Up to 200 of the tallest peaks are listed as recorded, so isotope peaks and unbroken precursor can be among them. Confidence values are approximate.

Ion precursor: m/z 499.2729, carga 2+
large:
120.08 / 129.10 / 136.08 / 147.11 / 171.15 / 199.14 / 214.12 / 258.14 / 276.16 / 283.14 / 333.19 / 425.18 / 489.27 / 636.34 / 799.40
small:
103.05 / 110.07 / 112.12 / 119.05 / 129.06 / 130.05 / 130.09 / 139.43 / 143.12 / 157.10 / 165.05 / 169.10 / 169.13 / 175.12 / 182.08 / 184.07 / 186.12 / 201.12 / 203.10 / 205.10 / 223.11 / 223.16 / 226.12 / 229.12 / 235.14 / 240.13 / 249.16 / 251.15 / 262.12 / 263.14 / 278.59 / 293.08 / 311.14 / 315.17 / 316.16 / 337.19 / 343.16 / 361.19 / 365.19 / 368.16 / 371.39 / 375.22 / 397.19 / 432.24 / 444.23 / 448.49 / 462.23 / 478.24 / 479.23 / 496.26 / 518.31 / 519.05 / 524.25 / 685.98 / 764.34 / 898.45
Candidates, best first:
1. VVYFGGVEK [near certain, 99%]
Modifications: none
Molecular formula: C48H72N10O13
Precursor error: +3.2 ppm
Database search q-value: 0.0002
Protein match: Heptaprenyl diphosphate synthase component II (TPE_1244, S6A8F5)
Precursor neutral mass: 996.531 Da
Peak identities: 120.08 (imm. F) | 129.10 (y1-H2O+) | 130.09 (y1-NH3+) | 136.08 (imm. Y) | 147.11 (y1+) | 157.10 (GV internal) | 171.15 (a2+) | 199.14 (b2+) | 201.12 (VE-CO internal) | 205.10 (FG internal) | 214.12 (GGV internal) | 229.12 (VE internal) | 235.14 (VY-CO internal) | 258.14 (y2-H2O+) | 262.12 (FGG internal) | 263.14 (VY internal) | 276.16 (y2+) | 283.14 (YF-CO internal) | 311.14 (YF internal) | 343.16 (GGVE internal) | 361.19 (FGGV internal) | 368.16 (YFG internal) | 375.22 (y3+) | 425.18 (YFGG internal) | 432.24 (y4+) | 489.27 (y5+) | 636.34 (y6+) | 799.40 (y7+)

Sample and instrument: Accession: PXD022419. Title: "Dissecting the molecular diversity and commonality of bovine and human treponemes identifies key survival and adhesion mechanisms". The sample: organism: Treponema pedis; material: cell pellet. Proteolytic enzyme: trypsin. These spectra were measured on Q Exactive.